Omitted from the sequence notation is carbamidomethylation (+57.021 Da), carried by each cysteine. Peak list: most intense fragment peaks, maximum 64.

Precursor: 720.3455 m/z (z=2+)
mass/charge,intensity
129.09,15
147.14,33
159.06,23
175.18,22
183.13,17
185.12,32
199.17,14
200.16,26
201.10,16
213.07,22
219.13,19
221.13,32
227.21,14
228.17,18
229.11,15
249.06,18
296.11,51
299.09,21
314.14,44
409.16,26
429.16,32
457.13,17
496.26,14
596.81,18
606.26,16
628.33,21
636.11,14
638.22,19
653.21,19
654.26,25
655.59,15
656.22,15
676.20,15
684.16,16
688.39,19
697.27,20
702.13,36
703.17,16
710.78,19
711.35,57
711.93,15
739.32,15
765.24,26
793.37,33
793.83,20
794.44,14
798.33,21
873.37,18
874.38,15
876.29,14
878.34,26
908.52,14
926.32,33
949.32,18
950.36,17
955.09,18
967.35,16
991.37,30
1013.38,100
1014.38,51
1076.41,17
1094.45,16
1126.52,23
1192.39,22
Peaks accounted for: y1 = 175.18, a2 = 185.12, b2 = 213.07, b3-H2O = 296.11, b3 = 314.14, b4-H2O = 409.16, b5-H2O = 496.26, y5 = 697.27, precursor-H2O++ = 711.35, y6 = 798.33, b8-NH3 = 873.37, y7 = 926.32, y8 = 1013.38, y8 M+1 = 1014.38, y9 = 1126.52
Proposed sequence: DPTISQTFM[Oxidation]LDR 0.99
Modified residues: oxidation on M9; Formula: C61H98N16O22S; Precursor mass error: +0.2 ppm; Intensity explained: 36%; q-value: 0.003; From protein: General transcription factor 3C polypeptide 4 (Gtf3c4, Q8BMQ2); Protein positions: 134-145; Neutral mass: 1438.676 Da

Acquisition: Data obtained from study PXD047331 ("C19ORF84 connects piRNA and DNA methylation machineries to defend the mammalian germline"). Taxonomy: Mus musculus. Proteolysis was carried out with trypsin. Instrument: Orbitrap Fusion Lumos, HCD. Low-resolution MS/MS; allow 0.5 m/z on fragment masses.